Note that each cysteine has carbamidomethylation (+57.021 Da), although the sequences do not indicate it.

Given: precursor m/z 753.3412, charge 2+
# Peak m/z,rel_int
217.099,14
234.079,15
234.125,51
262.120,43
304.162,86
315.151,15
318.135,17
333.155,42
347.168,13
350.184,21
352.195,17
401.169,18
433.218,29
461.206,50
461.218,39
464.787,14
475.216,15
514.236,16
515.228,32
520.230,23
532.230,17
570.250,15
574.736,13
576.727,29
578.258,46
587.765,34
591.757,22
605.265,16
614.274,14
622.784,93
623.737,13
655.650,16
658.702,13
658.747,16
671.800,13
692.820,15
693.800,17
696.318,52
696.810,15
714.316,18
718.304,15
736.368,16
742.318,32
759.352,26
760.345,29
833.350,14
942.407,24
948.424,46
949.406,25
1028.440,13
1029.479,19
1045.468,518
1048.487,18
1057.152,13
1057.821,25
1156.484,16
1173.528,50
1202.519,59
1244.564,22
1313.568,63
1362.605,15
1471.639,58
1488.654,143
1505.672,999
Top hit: NFAQPW(kyn)THTDER [high]
Mods: oxidation to kynurenine on W6; Calculated monoisotopic mass: 1504.6695 Da; Precursor error: -1.1 ppm; Backbone bonds with an ion: 7 of 11; Organism: Caulobacter vibrioides; Neutral mass: 1504.668 Da; Order not fixed by the main ion series: W6-H8, T9-D10, E11-R12
Ions assigned: 304.162 = y2 +ER; 520.230 = y4 +TD; 948.424 = y7 +W(kyn)TH; 1045.468 = y8 +P; 1173.528 = y9 +Q; 1244.564 = y10 +A; 622.784 = y10++; 696.318 = y11++ +F; 262.120 = b2 +NF; 333.155 = b3 +A; 461.218 = b4 +Q; 1202.519 = b10; 1028.440 = y8-NH3; 514.236 = y8-H2O++; 1156.484 = y9-NH3; 578.258 = y9-H2O++; 614.274 = y10-NH3++; 315.151 = b3-H2O; 1313.568 = b11-H2O; 234.125 = a2; 433.218 = a4; 1505.672 = p; 742.318 = internal PW(kyn)THTD

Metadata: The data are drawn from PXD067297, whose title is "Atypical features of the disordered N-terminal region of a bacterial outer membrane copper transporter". The sample under study is from Caulobacter vibrioides NA1000. Sample conditions: strain: NA1000; medium: PYE. The enzyme used for digestion was trypsin. Instrument: timsTOF Pro.